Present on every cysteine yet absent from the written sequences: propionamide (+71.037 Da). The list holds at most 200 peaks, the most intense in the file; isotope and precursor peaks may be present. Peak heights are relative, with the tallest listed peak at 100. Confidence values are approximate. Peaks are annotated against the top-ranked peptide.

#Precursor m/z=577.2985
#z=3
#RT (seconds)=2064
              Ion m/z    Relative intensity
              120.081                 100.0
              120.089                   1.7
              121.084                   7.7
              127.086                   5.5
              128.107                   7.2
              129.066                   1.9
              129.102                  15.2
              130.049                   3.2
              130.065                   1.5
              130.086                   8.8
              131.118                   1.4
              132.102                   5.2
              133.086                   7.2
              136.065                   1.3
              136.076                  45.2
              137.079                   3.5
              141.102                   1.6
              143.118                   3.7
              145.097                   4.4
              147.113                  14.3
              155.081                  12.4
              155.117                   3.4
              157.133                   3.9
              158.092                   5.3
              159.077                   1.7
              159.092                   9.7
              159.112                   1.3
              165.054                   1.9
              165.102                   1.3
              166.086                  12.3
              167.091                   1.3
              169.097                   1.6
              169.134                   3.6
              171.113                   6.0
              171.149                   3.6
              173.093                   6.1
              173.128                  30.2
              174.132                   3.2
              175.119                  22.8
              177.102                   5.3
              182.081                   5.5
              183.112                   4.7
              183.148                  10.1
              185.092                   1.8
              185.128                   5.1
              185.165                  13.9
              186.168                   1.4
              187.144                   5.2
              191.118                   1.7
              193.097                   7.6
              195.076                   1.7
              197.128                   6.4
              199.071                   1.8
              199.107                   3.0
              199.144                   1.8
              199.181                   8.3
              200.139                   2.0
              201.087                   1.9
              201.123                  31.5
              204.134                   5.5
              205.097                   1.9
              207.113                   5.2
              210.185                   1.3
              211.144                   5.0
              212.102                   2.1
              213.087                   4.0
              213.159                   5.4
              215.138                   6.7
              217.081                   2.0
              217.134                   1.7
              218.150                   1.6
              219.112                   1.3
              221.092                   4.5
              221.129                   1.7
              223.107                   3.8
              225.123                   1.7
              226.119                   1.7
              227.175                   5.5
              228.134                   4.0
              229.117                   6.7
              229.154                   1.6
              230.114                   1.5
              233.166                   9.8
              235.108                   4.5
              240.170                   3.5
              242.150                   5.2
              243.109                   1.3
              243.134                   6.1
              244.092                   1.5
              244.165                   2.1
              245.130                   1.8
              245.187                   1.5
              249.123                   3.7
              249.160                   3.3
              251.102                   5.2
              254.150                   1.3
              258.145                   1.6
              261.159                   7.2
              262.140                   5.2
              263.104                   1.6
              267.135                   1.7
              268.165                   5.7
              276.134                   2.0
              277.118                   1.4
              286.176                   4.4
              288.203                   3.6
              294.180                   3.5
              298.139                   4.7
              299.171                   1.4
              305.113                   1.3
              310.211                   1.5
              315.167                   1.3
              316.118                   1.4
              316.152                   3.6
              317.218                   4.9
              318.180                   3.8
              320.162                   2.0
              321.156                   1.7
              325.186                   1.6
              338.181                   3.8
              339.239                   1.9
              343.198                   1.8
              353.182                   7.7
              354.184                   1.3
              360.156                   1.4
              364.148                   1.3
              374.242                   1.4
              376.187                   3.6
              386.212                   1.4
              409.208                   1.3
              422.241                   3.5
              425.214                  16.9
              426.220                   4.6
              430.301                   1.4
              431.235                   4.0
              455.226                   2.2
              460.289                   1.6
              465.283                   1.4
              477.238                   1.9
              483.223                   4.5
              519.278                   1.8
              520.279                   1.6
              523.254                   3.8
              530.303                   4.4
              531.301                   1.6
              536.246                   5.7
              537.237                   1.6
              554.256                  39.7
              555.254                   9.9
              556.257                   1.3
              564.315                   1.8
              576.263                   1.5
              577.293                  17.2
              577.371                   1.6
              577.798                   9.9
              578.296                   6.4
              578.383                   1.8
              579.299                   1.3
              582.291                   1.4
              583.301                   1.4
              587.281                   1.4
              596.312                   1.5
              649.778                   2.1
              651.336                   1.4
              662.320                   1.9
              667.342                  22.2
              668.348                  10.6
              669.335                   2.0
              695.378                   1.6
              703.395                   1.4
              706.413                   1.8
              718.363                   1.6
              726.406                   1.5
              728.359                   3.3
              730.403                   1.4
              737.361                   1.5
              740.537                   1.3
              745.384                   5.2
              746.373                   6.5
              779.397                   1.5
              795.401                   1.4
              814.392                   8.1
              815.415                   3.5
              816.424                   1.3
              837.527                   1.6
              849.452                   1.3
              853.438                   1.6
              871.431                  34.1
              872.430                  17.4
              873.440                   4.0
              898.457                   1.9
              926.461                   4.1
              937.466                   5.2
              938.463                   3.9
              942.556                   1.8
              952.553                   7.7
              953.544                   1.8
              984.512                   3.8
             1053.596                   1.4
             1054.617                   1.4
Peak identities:
m/z 175.119: y1
m/z 338.181: y2
m/z 425.214: y3
m/z 554.256: y4
m/z 667.342: y5
m/z 871.431: y7
m/z 984.512: y8
m/z 155.081: b2
m/z 268.165: b3
m/z 746.373: b7
m/z 158.092: y1-NH3
m/z 321.156: y2-NH3
m/z 536.246: y4-H2O
m/z 779.397: y13-H2O²⁺
m/z 728.359: b7-H2O
m/z 127.086: a2
m/z 240.170: a3
m/z 143.118: IG-CO internal
m/z 171.113: IG internal
m/z 177.102: GF-CO internal
m/z 183.148: PI-CO internal
m/z 185.165: IV-CO internal
m/z 199.071: ES-H2O internal
m/z 201.123: VE-CO internal
m/z 205.097: GF internal
m/z 211.144: PI internal
m/z 213.159: IV internal
m/z 215.138: IE-CO internal
m/z 217.081: ES internal
m/z 223.107: SY-CO internal
m/z 225.123: IE-H2O internal
m/z 229.117: VE internal
m/z 233.166: FI-CO internal
m/z 243.134: IE internal
m/z 251.102: SY internal
m/z 261.159: FI internal
m/z 298.139: VES-H2O internal
m/z 310.211: PIV internal
m/z 316.152: VES internal
m/z 318.180: IGF internal
m/z 477.238: FIES internal
m/z 120.081: immonium F
m/z 136.076: immonium Y
m/z 121.084: immonium F+i
m/z 137.079: immonium Y+i
m/z 186.168: IV-CO internal+i
m/z 426.220: y3+i
m/z 668.348: y5+i
m/z 872.430: y7+i
m/z 873.440: y7+2i
Interpretation: GPIVESYIGFIESYR [0.99]
Monoisotopic mass: 1728.8723 Da | Precursor error: +0.8 ppm | Explained intensity: 51% | Bonds covered: 9 of 14 | Observed mass: 1728.874 Da

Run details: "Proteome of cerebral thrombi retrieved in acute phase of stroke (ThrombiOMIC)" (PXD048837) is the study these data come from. Sample origin: Homo sapiens. Sample details: material: cerebral thrombus; clinical group: acute ischemic stroke with large vessel occlusion; treatment: mechanical thrombectomy; extract: gel portion 130-40 kDa, in-gel tryptic digest. The sample was digested using trypsin. Instrument: Q Exactive; fragmentation: HCD.